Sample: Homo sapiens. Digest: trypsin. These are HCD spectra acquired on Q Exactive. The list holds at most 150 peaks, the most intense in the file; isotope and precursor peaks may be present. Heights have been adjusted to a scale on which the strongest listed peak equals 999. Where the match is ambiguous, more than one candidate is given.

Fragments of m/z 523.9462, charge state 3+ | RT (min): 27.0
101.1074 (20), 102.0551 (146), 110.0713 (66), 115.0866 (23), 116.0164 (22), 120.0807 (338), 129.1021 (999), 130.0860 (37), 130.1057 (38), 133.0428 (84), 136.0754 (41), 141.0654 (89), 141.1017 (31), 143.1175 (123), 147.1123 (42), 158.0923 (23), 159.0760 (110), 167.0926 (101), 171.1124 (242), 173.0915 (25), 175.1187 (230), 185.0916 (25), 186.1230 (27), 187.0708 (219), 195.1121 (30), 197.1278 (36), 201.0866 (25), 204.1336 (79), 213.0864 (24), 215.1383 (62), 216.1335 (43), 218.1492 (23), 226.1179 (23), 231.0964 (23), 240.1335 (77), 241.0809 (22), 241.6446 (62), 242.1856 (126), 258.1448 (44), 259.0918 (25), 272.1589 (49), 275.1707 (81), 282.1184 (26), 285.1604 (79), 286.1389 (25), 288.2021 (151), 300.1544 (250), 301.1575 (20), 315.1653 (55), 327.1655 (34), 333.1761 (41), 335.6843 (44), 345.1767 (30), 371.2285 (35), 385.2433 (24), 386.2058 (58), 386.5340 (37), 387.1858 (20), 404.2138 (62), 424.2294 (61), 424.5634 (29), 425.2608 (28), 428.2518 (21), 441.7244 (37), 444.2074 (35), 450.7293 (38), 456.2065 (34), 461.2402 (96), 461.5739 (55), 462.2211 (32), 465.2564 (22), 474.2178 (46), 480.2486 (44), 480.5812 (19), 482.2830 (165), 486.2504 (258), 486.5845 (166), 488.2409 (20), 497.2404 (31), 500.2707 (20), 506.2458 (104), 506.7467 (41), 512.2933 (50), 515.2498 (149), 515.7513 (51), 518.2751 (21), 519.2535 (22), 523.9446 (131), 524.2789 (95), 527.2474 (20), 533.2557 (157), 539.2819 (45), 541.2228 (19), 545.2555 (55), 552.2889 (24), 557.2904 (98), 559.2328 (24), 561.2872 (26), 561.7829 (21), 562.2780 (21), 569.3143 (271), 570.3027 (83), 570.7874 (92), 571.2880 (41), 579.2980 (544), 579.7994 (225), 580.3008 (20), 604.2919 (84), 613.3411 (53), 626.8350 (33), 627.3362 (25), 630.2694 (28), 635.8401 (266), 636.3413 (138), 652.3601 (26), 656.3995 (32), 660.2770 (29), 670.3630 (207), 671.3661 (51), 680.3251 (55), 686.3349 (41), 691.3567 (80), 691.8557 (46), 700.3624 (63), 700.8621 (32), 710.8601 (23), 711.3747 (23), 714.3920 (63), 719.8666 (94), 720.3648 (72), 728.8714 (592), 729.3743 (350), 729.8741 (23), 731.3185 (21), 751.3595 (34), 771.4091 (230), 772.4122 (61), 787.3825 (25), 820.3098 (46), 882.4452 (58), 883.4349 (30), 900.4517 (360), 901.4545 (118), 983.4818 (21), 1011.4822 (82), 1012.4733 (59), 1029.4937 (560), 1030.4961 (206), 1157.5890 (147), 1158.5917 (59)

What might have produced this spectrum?
IGEIKEETTSH[Carbamidomethyl]LR, high

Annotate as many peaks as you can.
ion	m/z
immonium K	101.1074
immonium E	102.0551
immonium H	110.0713
a2	143.1175
y1-NH3	158.0923
internal GE-CO	159.0760
b2	171.1124
y1	175.1187
internal GE	187.0708
internal ET-H2O	213.0864
internal ET	231.0964
internal KE-H2O	240.1335
internal EE-H2O	241.0809
y3 2+	241.6446
internal IK	242.1856
internal KE	258.1448
internal EE	259.0918
a3	272.1589
internal SH[Carbamidomethyl]	282.1184
y4 2+	285.1604
y2	288.2021
b3	300.1544
b3 isotope	301.1575
y5 2+	335.6843
internal EIK	371.2285
y6 2+	386.2058
internal KEE	387.1858
y10 3+	424.2294
y10 3+ isotope	424.5634
internal GEIK	428.2518
y3-NH3	465.2564
y3	482.2830
y12 3+	486.2504
y12 3+ isotope	486.5845
internal EIKE	500.2707
y8-H2O 2+	506.2458
y8-H2O 2+ isotope	506.7467
y8 2+	515.2498
y8 2+ isotope	515.7513
p 3+	523.9446
p 3+ isotope	524.2789
y4-NH3	552.2889
y4	569.3143
y9-NH3 2+	570.7874
y9-NH3 2+ isotope	571.2880
y9 2+	579.2980
y9 2+ isotope	579.7994
y9 2+ 2nd isotope	580.3008
y10-H2O 2+	626.8350
y10-H2O 2+ isotope	627.3362
y10 2+	635.8401
y10 2+ isotope	636.3413
b6-H2O	652.3601
y5	670.3630
y5 isotope	671.3661
y11-H2O 2+	691.3567
y11-H2O 2+ isotope	691.8557
y11 2+	700.3624
y11 2+ isotope	700.8621
y12-H2O 2+	719.8666
y12-H2O 2+ isotope	720.3648
y12 2+	728.8714
y12 2+ isotope	729.3743
y12 2+ 2nd isotope	729.8741
y6	771.4091
y6 isotope	772.4122
b8-NH3	883.4349
y8-H2O	1011.4822
y8-NH3	1012.4733
y8	1029.4937
y8 isotope	1030.4961
y9	1157.5890
y9 isotope	1158.5917